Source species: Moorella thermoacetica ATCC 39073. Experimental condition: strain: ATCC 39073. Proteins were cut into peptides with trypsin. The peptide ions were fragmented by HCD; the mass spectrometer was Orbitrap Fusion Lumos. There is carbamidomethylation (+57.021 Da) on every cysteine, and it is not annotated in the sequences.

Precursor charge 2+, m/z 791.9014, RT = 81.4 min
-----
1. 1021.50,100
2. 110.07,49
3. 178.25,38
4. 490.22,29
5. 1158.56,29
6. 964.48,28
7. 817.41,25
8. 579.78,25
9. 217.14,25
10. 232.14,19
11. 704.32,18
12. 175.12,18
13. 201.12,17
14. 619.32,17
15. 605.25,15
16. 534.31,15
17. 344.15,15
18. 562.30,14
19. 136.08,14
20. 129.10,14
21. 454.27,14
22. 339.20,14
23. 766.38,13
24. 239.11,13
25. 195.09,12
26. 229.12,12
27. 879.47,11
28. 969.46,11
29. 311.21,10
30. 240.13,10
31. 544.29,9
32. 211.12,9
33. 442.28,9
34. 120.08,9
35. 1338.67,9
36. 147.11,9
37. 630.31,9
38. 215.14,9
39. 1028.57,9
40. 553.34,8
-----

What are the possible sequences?
* (pyro)-QVLTHGFLVDEEGR 99%

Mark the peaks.
110.07 H immonium | 120.08 F immonium | 175.12 y1 | 195.09 HG internal | 211.12 TH-CO internal | 215.14 LT internal | 232.14 y2 | 239.11 TH internal | 344.15 VDE internal | 490.22 y4 | 544.29 b5-H2O | 562.30 b5 | 579.78 y10^2+ | 605.25 y5 | 619.32 b6 | 630.31 y11^2+ | 704.32 y6 | 766.38 b7 | 817.41 y7 | 879.47 b8 | 964.48 y8 | 1021.50 y9 | 1158.56 y10